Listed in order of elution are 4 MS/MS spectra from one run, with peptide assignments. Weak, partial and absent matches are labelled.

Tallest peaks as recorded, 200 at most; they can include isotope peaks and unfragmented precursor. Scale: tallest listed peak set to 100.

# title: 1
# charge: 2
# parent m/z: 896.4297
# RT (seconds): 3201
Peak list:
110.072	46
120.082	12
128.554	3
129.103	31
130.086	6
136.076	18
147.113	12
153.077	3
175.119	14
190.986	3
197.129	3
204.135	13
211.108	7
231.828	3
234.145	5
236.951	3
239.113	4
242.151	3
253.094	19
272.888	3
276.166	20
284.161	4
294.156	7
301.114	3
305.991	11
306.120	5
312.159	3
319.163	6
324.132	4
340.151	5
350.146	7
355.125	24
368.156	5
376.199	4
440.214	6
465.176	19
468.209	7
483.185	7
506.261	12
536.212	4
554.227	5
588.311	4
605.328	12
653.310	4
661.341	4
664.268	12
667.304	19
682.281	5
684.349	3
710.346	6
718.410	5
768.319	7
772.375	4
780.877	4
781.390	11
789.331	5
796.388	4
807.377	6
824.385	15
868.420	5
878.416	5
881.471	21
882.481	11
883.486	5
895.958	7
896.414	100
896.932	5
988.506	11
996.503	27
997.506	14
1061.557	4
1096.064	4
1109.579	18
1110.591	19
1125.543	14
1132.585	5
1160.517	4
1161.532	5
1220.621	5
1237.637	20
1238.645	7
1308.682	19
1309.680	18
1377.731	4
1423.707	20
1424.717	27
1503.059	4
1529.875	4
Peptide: ETHDAQLDYIVTETR isolated at M+1, probability 99%
Theoretical neutral mass: 1789.8483 Da | Protein's organism: Clostridioides difficile
Peaks accounted for: 110.07 is H immonium, 136.08 is Y immonium, 175.12 is y1, 239.11 is internal TH, 242.15 is internal QL, 253.09 is internal HD, 276.17 is y2, 324.13 is internal HDA, 350.15 is b3-H2O, 368.16 is b3, 465.18 is b4-H2O, 483.19 is b4, 506.26 is y4, 536.21 is b5-H2O, 554.23 is b5, 588.31 is y5-NH3, 605.33 is y5, 664.27 is b6-H2O, 682.28 is b6, 718.41 is y6, 772.38 is y13-NH3^2, 780.88 is y13^2, 881.47 is y7, 882.48 is y7 13C, 883.49 is y7 13C2, 996.50 is y8, 997.51 is y8 13C, 1109.58 is y9, 1110.59 is y9 13C, 1220.62 is y10-NH3, 1237.64 is y10, 1238.65 is y10 13C, 1308.68 is y11, 1309.68 is y11 13C, 1423.71 is y12, 1424.72 is y12 13C

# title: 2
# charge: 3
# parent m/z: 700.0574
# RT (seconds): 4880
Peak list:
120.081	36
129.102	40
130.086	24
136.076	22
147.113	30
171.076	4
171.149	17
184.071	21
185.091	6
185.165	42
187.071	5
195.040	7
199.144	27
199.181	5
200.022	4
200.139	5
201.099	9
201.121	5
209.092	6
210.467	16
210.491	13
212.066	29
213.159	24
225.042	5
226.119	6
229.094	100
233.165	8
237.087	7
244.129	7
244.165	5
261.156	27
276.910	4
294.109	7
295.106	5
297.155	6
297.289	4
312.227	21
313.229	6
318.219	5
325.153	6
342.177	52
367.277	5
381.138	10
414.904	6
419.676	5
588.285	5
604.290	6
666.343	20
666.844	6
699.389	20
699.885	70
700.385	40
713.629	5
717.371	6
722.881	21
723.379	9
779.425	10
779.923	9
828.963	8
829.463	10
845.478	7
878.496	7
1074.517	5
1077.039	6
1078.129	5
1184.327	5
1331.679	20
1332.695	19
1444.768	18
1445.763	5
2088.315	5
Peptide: NNIVVILGTNVDKLDEVNK isolated at M+1, probability 99%
Theoretical neutral mass: 2096.1477 Da | Protein's organism: Clostridioides difficile
Peaks accounted for: 129.10 is y1-H2O, 130.09 is y1-NH3, 147.11 is y1, 171.15 is internal VV-CO, 185.17 is internal IV-CO, 199.14 is internal VV, 201.10 is a2, 212.07 is b2-NH3, 213.16 is internal IV, 229.09 is b2, 244.13 is y2-NH3, 261.16 is y2, 312.23 is internal IVV, 313.23 is internal IVV 13C, 325.15 is b3-NH3, 342.18 is b3, 604.29 is y5, 666.34 is y12^2, 666.84 is y12^2 13C, 717.37 is y6, 722.88 is y13^2, 723.38 is y13^2 13C, 779.43 is y14^2, 779.92 is y14^2 13C, 828.96 is y15^2, 829.46 is y15^2 13C, 845.48 is y7, 878.50 is y16^2, 1331.68 is y12, 1444.77 is y13, 1445.76 is y13 13C

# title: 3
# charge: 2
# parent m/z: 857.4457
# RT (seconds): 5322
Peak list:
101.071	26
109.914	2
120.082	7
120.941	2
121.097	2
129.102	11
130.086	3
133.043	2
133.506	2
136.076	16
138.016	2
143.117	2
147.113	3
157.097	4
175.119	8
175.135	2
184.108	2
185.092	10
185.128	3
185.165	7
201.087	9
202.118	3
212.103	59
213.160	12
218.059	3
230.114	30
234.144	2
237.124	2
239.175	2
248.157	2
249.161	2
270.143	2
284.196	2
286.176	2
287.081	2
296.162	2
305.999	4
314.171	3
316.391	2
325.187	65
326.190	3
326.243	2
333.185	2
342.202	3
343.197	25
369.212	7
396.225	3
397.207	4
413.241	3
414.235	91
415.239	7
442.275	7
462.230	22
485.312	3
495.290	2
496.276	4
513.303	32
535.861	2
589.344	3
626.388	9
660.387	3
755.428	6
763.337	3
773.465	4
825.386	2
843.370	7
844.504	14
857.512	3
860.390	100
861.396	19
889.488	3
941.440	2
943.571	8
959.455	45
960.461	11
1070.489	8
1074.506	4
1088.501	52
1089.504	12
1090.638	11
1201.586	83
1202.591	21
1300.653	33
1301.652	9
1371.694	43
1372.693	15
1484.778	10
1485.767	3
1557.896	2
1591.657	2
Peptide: (+57.02)-ATIAVIEVPWDEASR, probability 60%
Peaks accounted for: 101.07 is a1, 175.12 is y1, 185.13 is internal IA, 185.17 is internal VI-CO, 201.09 is internal EA, 202.12 is a2, 212.10 is b2-H2O, 213.16 is internal VI, 230.11 is b2, 284.20 is internal IAV, 286.18 is internal TIA, 325.19 is b3-H2O, 326.19 is b3-H2O 13C, 333.19 is y3, 342.20 is internal VIE, 343.20 is b3, 396.23 is b4-H2O, 413.24 is internal AVIE, 414.24 is b4, 415.24 is b4 13C, 462.23 is y4, 485.31 is a5, 495.29 is b5-H2O, 513.30 is b5, 626.39 is b6, 755.43 is b7, 763.34 is y6, 843.37 is y7-NH3, 860.39 is y7, 861.40 is y7 13C, 941.44 is y8-H2O, 959.46 is y8, 960.46 is y8 13C, 1070.49 is y9-H2O, 1088.50 is y9, 1089.50 is y9 13C, 1201.59 is y10, 1202.59 is y10 13C, 1300.65 is y11, 1301.65 is y11 13C, 1371.69 is y12, 1372.69 is y12 13C, 1484.78 is y13

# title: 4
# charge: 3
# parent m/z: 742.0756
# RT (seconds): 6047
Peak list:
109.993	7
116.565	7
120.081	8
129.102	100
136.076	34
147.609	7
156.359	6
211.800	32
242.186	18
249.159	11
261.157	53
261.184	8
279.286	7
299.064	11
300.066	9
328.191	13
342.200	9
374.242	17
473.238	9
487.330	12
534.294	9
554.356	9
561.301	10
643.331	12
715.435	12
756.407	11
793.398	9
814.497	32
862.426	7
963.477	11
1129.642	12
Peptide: LYKESATSTIDSLVDLIIKN isolated at M+1, probability 90%
Theoretical neutral mass: 2222.2046 Da | Protein's organism: Clostridioides difficile
Peaks accounted for: 136.08 is Y immonium, 242.19 is internal IK, 249.16 is a2, 261.16 is y2, 342.20 is internal DLI, 374.24 is y3, 487.33 is y4, 534.29 is b4, 715.44 is y6, 793.40 is b7, 814.50 is y7, 862.43 is b8-H2O, 963.48 is b9-H2O, 1129.64 is y10

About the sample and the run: The biological source of the sample is Clostridioides difficile 630. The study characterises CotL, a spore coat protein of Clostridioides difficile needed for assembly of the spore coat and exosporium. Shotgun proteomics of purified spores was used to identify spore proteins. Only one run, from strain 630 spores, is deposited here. Sample details: strain: 630; material: spores; extract: total spore proteins, urea 8 M. Proteins were proteolysed with trypsin. The peptide ions were fragmented by HCD; the mass spectrometer was Q Exactive HF.